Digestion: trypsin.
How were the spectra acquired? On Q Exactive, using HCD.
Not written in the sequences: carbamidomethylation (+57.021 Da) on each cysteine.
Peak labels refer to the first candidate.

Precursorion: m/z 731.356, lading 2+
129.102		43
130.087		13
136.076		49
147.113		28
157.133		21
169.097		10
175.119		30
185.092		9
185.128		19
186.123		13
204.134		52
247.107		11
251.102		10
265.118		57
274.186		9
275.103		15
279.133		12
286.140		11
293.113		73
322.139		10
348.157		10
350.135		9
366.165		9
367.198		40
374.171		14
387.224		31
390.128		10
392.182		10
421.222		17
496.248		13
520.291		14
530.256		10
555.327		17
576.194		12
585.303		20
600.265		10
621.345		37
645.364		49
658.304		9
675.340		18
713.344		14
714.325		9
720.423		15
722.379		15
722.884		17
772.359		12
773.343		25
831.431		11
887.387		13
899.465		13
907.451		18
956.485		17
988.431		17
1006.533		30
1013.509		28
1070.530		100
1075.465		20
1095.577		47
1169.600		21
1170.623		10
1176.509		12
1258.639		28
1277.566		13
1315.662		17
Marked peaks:
175.12 → y1
274.19 → y2
899.47 → y7
956.49 → y8
1013.51 → y9
1070.53 → y10
1169.60 → y11
585.30 → y11(2+)
293.11 → b2
392.18 → b3
275.10 → b2-H2O
374.17 → b3-H2O
265.12 → a2
136.08 → Y immonium
Possible sequences:
1. EYVGGGYVTVM[+31.9898]VR - highly likely
Molecular formula: C64H100N16O21S
Calculated monoisotopic mass: 1460.6970 Da
Matched intensity: 33%
Bonds covered: 7 of 12
Neutral mass: 1460.697 Da
Order not fixed by the main ion series: E1-Y2, Y7-M11